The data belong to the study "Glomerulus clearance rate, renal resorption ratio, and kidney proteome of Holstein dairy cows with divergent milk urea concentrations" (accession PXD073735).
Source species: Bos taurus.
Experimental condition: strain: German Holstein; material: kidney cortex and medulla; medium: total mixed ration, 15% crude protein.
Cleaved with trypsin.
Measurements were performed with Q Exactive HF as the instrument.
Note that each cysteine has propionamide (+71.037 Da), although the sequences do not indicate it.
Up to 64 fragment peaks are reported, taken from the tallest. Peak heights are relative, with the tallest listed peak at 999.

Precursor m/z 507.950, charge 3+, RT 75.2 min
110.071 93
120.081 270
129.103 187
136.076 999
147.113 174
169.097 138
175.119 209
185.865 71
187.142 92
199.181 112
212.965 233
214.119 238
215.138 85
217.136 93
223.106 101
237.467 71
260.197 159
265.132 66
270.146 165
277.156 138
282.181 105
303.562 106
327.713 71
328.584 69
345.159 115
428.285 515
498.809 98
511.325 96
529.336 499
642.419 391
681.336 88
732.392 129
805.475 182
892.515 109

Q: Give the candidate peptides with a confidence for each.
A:
1. VNMITASYITPALK (0.99)

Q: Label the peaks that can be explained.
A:
129.103 → y1-H2O
136.076 → imm. Y
147.113 → y1
169.097 → int PA
187.142 → int IT-CO
214.119 → b2
215.138 → int IT
260.197 → y2
270.146 → int TPA
277.156 → int YI
282.181 → int PAL
345.159 → b3
428.285 → y4
511.325 → y5-H2O
529.336 → y5
642.419 → y6
805.475 → y7
892.515 → y8

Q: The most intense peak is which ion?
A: The peak at m/z 136.076 belongs to imm. Y, i.e. the immonium ion of tyrosine.

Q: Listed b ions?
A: b2 and b3.

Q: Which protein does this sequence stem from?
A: Alpha-aminoadipic semialdehyde synthase, mitochondrial (AASS, A8E657), residues 571 to 584.